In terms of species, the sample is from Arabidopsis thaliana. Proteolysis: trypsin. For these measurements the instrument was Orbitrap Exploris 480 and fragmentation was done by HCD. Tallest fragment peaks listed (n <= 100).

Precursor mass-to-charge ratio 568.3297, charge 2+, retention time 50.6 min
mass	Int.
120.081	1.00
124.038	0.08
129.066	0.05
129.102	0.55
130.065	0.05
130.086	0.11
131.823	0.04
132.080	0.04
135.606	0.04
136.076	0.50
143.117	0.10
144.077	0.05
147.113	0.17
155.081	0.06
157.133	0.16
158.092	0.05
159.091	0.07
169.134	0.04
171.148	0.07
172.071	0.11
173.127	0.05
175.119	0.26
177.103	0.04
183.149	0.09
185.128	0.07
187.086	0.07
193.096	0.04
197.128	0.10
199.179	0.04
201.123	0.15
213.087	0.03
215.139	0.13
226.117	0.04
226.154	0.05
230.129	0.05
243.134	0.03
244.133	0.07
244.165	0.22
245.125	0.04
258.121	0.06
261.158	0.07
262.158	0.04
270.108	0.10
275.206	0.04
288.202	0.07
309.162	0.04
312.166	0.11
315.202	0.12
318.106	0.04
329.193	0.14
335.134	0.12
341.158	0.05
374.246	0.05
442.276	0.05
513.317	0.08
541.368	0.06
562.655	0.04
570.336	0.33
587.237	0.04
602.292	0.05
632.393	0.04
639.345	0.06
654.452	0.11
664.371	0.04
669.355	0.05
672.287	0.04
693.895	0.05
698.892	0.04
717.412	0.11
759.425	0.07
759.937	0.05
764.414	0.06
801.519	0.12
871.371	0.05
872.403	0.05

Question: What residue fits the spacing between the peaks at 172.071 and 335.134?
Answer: A difference of 163.063 is observed; it matches tyrosine (Y), residue mass 163.063.

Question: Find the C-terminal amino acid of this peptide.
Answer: K (lysine).

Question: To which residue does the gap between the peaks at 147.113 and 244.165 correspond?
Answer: It works out to 97.052, which fits proline (P) (residue mass 97.053).

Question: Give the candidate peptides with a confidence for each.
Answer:
1) NGYFLLLAPK: 0.99

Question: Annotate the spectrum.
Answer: {"imm(F)": 120.081, "y1-H2O": 129.102, "y1-NH3": 130.086, "imm(Y)": 136.076, "a2": 144.077, "y1": 147.113, "b2": 172.071, "y2-H2O": 226.154, "y2": 244.165, "y3": 315.202, "b3-NH3": 318.106, "b3": 335.134, "int. FLL": 374.246, "y5": 541.368, "y6": 654.452, "y7": 801.519}

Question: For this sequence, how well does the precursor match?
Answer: Theoretical m/z 568.3291; mass error +1.0 ppm.

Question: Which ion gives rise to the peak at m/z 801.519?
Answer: m/z 801.519, ion y7, the last 7 residues (FLLLAPK), charge 1+.